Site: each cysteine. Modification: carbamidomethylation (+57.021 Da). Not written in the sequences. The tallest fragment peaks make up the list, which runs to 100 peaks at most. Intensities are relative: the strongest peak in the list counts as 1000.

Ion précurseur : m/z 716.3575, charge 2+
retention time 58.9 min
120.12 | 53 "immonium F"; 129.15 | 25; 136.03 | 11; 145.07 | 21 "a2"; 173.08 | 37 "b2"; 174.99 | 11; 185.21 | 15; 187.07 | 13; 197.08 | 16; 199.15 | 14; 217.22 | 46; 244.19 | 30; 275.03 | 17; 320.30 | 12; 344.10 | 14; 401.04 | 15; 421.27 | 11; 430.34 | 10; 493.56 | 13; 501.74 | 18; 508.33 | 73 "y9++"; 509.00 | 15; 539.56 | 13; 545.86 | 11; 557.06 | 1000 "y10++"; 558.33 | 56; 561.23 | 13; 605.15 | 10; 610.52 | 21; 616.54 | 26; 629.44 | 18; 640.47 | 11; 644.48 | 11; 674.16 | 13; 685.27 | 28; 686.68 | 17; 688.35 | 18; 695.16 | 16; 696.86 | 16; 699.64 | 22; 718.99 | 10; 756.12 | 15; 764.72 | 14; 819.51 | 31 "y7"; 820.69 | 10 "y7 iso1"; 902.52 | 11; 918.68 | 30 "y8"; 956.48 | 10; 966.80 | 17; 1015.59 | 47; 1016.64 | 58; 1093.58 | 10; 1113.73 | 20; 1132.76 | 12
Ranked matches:
* TAFPPVDGTEIER: 99%
Error: -2.6 ppm
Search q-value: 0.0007
Observed mass: 1430.700 Da
Order not shown by the fragments: T1-A2, D7-R13

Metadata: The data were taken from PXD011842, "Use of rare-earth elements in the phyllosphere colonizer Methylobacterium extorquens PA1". The sample was taken from Methylorubrum extorquens PA1. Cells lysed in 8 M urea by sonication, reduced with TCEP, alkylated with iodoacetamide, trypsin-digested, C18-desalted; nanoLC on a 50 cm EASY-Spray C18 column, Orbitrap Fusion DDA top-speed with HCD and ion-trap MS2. Recorded for this sample: strain: PA1; material: bacterial cells. Enzyme: trypsin. Acquired on Orbitrap Fusion with HCD. Fragment tolerance: 0.5 m/z.